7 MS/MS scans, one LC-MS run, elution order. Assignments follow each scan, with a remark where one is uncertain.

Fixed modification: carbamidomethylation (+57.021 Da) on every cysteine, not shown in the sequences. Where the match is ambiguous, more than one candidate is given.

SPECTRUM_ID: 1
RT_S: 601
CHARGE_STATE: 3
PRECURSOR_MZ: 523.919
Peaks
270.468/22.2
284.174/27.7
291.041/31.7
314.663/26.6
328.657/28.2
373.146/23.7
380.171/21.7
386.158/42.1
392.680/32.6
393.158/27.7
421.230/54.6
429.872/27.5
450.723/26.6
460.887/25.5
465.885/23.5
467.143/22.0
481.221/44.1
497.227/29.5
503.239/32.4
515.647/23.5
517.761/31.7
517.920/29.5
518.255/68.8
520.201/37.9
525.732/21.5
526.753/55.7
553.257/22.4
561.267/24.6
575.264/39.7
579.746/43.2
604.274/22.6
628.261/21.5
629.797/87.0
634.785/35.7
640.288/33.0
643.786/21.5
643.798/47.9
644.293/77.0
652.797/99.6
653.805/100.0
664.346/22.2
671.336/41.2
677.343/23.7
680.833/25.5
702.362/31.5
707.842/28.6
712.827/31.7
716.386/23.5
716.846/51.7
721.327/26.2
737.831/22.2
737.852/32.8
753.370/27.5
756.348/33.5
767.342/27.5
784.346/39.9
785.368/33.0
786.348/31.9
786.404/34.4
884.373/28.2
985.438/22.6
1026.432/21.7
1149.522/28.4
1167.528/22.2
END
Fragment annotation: none
Putative IDs: none found

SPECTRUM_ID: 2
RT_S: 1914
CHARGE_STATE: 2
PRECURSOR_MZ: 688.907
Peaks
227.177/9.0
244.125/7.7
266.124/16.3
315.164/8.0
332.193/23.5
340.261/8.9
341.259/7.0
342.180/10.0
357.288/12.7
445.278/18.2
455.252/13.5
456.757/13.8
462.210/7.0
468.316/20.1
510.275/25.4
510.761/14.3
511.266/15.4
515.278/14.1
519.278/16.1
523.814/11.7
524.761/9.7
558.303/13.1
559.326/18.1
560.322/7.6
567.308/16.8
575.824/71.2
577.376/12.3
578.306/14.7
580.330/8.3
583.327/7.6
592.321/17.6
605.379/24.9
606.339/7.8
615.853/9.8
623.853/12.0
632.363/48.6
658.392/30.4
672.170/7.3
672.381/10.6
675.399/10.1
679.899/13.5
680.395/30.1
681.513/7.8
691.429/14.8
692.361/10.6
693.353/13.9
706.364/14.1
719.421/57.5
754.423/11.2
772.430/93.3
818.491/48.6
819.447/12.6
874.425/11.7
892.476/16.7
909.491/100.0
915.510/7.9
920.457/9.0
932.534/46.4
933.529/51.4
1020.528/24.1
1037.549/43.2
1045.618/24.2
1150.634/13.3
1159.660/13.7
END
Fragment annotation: none
Putative IDs: not identified

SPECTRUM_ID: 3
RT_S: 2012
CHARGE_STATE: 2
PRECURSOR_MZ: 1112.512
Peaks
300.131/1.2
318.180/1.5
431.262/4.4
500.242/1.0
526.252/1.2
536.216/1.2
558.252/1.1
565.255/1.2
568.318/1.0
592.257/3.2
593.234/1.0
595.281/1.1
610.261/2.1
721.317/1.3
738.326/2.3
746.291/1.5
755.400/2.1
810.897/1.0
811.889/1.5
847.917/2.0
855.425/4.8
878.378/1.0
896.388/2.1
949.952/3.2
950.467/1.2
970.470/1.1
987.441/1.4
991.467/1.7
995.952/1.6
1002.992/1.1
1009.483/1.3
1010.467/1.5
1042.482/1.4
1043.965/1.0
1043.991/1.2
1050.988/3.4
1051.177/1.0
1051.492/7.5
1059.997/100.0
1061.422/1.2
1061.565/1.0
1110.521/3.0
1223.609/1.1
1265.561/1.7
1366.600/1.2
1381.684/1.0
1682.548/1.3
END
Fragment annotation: none
Putative IDs: unknown

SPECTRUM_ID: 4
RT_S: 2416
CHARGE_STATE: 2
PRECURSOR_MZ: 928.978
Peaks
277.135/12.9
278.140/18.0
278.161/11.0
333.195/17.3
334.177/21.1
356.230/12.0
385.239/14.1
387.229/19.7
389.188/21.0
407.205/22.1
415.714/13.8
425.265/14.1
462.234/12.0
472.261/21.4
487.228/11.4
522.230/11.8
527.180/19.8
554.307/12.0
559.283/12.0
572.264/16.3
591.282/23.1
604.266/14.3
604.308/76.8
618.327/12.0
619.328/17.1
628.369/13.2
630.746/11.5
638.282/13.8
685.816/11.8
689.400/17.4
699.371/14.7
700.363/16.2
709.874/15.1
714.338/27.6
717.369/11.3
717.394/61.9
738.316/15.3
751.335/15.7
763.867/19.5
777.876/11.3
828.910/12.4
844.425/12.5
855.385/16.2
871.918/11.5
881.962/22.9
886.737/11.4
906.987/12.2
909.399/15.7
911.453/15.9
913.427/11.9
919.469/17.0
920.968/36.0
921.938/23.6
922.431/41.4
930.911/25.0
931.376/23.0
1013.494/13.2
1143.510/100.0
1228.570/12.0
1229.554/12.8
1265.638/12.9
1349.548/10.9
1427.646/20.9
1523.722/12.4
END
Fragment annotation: none
Putative IDs: no confident match

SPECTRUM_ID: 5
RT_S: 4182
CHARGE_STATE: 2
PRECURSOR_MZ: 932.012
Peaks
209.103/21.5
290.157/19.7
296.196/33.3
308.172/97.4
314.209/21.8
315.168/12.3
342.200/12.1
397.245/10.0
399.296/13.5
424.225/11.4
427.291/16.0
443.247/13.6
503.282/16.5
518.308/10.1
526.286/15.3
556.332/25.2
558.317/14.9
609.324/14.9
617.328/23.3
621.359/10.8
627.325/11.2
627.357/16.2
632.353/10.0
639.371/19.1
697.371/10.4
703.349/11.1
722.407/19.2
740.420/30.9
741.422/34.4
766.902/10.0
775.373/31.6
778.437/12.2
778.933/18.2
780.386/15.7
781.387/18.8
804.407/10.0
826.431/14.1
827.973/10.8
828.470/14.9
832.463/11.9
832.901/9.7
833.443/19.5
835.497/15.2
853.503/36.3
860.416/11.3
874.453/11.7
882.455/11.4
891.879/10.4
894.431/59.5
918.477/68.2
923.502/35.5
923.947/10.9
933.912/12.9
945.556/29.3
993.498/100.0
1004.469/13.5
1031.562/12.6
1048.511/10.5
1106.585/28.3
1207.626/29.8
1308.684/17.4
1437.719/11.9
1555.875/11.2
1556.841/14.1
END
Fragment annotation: none
Putative IDs: no peptide assigned

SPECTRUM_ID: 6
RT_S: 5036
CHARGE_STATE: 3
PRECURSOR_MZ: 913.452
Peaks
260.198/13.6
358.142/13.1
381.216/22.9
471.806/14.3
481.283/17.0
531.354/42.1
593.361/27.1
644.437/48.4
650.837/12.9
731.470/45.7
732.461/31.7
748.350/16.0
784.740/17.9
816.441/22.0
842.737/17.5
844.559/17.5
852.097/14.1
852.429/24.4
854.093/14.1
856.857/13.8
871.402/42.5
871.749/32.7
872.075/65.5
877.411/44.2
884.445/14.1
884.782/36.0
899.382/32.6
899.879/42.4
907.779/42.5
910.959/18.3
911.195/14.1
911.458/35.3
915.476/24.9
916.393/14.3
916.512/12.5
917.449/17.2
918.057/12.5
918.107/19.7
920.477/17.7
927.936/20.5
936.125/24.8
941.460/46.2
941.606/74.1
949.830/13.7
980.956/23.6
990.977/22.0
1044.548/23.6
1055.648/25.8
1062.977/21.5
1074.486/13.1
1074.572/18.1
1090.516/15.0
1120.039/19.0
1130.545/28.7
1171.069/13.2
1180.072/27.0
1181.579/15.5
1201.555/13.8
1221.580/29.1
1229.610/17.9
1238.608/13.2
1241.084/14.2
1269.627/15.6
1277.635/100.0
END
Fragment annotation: none
Putative IDs: unknown

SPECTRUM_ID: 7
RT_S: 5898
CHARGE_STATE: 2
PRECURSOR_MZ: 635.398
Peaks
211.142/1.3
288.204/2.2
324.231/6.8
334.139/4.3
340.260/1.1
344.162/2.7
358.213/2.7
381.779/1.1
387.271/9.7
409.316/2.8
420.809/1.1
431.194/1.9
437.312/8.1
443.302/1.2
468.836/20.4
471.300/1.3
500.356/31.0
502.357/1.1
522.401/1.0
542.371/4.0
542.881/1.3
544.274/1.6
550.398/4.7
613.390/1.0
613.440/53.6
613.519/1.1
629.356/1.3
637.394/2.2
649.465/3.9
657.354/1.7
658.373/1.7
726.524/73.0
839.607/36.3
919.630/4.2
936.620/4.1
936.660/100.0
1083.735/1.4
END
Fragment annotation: 288.20: y2 +IR; 387.27: y3 +V; 500.36: y4 +I; 613.44: y5 +L; 726.52: y6 +I; 544.27: b5; 211.14: PI internal; 324.23: PIL internal; 340.26: ILI internal; 431.19: TTMP internal; 437.31: PILI internal; 649.47: PILIVI internal
Putative IDs:
#1 LTTMPILIVIR (45%)

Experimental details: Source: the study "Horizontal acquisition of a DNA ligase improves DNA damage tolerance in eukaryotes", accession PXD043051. The material is from Adineta vaga. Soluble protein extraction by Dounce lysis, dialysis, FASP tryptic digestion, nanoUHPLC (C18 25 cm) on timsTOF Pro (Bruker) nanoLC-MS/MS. Recorded for this sample: material: whole animal soluble protein extract. Proteins were cut into peptides with trypsin. MS used: timsTOF Pro.